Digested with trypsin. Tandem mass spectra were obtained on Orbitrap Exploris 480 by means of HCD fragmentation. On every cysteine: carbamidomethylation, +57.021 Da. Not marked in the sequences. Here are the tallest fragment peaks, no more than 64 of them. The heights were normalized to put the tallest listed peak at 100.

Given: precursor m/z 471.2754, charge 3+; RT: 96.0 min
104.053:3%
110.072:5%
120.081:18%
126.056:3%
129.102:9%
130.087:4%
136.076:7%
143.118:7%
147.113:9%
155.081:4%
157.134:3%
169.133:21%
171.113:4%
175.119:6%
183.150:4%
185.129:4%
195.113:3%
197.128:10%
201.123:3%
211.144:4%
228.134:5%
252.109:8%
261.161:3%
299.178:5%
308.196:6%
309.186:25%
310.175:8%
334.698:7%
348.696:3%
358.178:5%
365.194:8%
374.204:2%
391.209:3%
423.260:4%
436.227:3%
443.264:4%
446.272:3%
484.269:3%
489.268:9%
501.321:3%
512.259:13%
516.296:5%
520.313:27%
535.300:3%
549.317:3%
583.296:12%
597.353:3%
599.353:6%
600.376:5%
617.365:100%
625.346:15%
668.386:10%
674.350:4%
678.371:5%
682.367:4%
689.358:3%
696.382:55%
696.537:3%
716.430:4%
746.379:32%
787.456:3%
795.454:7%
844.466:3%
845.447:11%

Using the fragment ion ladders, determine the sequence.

For the precursor at m/z 471.2754 in charge state 3+, the neutral mass is 1410.804 Da.

Beginning at water plus a proton (19.018), read the y ions from the C-terminus:
y1 147.113: +128.095 = K
y2 310.175: +163.062 = Y
y3 423.260: +113.085 = L/I
y4 520.313: +97.053 = P
y5 617.365: +97.052 = P
y6 716.430: +99.065 = V
From the last y ion to the intact peptide (MH+): 695.38 = a gap (residues unknown)

b series from the N-terminal end, starting value H+ (1.007):
b? 252.109: +251.102 = possibly H + N (order not shown)
b? 365.194: +113.085 = L/I
b? 512.259: +147.065 = F
b? 625.346: +113.087 = L/I
b? 696.382: +71.036 = A
b? 795.454: +99.072 = V

The steps fix [251.102]LFLAVPPLYK, where a mass stands for residues that they leave open. L is written for L/I.

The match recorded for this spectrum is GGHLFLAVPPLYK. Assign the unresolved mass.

GGH weighs 251.102, for the gap of 251.102.
Whole peptide: calculated 1410.802 Da, measured 1410.804.

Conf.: very high
Ion assignments: imm(H) 110.072, imm(F) 120.081, y1-H2O 129.102, y1-NH3 130.087, imm(Y) 136.076, internal-AV-CO 143.118, y1 147.113, internal-LA-CO 157.134, internal-VP-CO 169.133, internal-AV 171.113, internal-PL-CO 183.150, internal-LA 185.129, internal-PP 195.113, internal-VP 197.128, internal-PL 211.144, b3 252.109, internal-LF 261.161, internal-PPL 308.196, y5(2+) 309.186, y2 310.175, b7(2+) 348.696, b4 365.194, y3 423.260, a5 484.269, b5 512.259, y4 520.313, a6 597.353, y5 617.365, b6 625.346, a7 668.386, b7-H2O 678.371, b7 696.382, y6 716.430, b8 795.454